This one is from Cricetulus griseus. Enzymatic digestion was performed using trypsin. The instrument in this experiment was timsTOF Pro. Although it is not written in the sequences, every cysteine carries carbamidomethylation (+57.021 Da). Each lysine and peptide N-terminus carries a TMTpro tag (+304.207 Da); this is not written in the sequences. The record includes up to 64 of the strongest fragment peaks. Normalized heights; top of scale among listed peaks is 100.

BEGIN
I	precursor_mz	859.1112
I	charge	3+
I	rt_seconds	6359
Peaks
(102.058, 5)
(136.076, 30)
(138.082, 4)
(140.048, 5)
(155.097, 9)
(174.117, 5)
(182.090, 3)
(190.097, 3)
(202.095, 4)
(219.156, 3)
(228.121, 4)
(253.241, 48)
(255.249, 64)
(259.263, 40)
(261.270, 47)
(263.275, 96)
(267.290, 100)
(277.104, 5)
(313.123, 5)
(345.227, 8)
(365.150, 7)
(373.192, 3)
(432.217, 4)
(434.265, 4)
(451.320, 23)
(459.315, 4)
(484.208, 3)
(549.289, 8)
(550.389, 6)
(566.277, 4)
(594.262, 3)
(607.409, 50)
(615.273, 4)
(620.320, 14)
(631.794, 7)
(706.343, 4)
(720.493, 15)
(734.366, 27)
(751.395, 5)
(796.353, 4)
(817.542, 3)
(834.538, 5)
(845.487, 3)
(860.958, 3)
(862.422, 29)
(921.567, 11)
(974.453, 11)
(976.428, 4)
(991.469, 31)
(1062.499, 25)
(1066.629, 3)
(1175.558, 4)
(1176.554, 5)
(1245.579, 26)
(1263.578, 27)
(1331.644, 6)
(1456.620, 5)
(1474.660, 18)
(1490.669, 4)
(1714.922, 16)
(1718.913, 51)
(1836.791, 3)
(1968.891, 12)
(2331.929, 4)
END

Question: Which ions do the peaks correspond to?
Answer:
mz,ion
451.320,y1
550.389,y2
607.409,y3
720.493,y4
834.538,y5
921.567,y6
549.289,b2
620.320,b3
734.366,b4
862.422,b5
991.469,b6
1062.499,b7
1176.554,b8
1263.578,b9
1968.891,b15
1066.629,y7-H2O
974.453,b6-NH3
1245.579,b9-H2O
1474.660,b11-NH3
136.076,imm. Y

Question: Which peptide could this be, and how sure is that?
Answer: EDANQEANSLDYSNLGVK 99%

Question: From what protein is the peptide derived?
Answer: Small ribosomal subunit protein eS4 (I79_016857, G3I0H2), residues 78 to 95 (other genes whose proteins hold it: 2).

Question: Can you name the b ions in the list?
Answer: b2, b3, b4, b5, b6, b7, b8, b9 and b15.